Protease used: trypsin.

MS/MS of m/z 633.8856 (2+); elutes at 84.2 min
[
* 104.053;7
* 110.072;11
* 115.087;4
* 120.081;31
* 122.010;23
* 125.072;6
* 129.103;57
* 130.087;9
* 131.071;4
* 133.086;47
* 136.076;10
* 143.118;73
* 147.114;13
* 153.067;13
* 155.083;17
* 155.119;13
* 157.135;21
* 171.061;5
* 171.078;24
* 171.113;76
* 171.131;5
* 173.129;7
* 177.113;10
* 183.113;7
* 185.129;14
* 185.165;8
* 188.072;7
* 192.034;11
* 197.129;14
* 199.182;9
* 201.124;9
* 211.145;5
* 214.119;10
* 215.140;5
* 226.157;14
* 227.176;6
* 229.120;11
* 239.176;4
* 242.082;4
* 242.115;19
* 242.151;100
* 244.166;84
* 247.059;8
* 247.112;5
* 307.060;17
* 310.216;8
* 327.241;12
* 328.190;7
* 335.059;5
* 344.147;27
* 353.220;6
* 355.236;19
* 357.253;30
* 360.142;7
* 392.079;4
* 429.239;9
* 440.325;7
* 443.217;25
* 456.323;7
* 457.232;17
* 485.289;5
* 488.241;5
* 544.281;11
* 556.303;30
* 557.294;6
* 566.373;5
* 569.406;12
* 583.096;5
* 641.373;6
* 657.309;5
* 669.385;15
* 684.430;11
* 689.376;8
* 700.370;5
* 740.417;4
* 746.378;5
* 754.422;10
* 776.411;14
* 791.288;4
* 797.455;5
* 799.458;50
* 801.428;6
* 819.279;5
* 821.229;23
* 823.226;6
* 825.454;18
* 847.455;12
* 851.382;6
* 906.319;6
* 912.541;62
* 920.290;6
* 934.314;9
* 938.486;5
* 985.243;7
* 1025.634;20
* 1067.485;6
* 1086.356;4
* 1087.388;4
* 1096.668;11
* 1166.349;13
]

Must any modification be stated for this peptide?
Negative.

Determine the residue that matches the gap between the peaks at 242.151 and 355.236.
Between the peaks lies a gap of 113.085, matching leucine or isoleucine (L/I), for which the residue mass is 113.084.

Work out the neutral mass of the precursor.
The expression (m/z − 1.00728) × 2 evaluates to 1265.757 Da.

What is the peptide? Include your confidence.
GLALLDDIVLPK - 99%

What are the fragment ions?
{"147.114": "y1", "244.166": "y2", "357.253": "y3", "456.323": "y4", "569.406": "y5", "684.430": "y6", "799.458": "y7", "912.541": "y8", "1025.634": "y9", "1096.668": "y10", "171.113": "b2", "242.151": "b3", "355.236": "b4", "129.103": "y1-H2O", "130.087": "y1-NH3", "226.157": "y2-H2O", "143.118": "a2", "327.241": "a4", "310.216": "int. VLP", "328.190": "int. DIV", "344.147": "int. LDD", "443.217": "int. DDIV", "457.232": "int. LLDD"}

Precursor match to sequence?
Error in ppm: -2.2 (calculated m/z 633.8870).